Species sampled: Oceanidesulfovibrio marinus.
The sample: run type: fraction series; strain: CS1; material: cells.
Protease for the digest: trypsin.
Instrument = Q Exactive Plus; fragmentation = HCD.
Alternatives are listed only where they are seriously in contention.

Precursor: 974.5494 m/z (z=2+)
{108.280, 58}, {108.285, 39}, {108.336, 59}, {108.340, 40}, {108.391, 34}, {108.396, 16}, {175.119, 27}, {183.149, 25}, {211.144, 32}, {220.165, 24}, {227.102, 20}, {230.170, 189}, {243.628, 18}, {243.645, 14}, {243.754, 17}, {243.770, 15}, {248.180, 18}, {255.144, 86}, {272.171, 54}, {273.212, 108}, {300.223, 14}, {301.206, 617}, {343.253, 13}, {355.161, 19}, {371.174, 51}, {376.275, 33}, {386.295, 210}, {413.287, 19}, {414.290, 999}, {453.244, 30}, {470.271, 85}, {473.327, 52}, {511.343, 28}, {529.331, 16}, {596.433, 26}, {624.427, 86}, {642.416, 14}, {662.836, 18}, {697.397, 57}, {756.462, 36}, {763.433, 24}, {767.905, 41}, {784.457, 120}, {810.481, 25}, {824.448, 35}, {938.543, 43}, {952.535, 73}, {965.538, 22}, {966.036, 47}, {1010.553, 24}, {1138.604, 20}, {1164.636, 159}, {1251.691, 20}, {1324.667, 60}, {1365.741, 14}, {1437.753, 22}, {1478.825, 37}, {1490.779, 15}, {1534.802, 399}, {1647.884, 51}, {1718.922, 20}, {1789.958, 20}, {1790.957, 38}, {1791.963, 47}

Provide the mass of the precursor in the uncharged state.
Evaluating 2 × (m/z − 1.00728) gives 1947.084 Da.

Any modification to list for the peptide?
Yes, the peptide has a TMT 6/10/11-plex tag on the N-terminus and carbamidomethylation on C5.

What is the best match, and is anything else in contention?
(+229.16)-ALPLC(+57.02)PEQIGGLPTPR
ID confidence: confident, 99%

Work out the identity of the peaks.
175.119 is y1, 183.149 is int LP-CO, 211.144 is int LP, 227.102 is int PE, 230.170 is whole tag, 255.144 is y2-NH3, 272.171 is y2, 273.212 is a1, 301.206 is b1, 355.161 is int PEQ, 371.174 is int PLC(+57.02), 386.295 is a2, 414.290 is b2, 453.244 is y4-NH3, 470.271 is y4, 511.343 is b3, 596.433 is a4, 624.427 is b4, 662.836 is y12(2+), 697.397 is y7, 756.462 is a5, 767.905 is y14(2+), 784.457 is b5, 810.481 is y8, 824.448 is y15(2+), 938.543 is y9, 965.538 is parent-H2O(2+), 966.036 is parent-NH3(2+), 1010.553 is b7, 1138.604 is b8, 1164.636 is y11, 1251.691 is b9, 1324.667 is y12, 1365.741 is b11, 1437.753 is y13, 1478.825 is b12, 1534.802 is y14, 1647.884 is y15

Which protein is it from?
DUF523 domain-containing protein (E8L03_04055, A0ABX6NLW7), residues 49 to 64 (other genes whose proteins hold it: 1).

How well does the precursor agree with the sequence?
Calc. m/z 974.5480, error +1.4 ppm.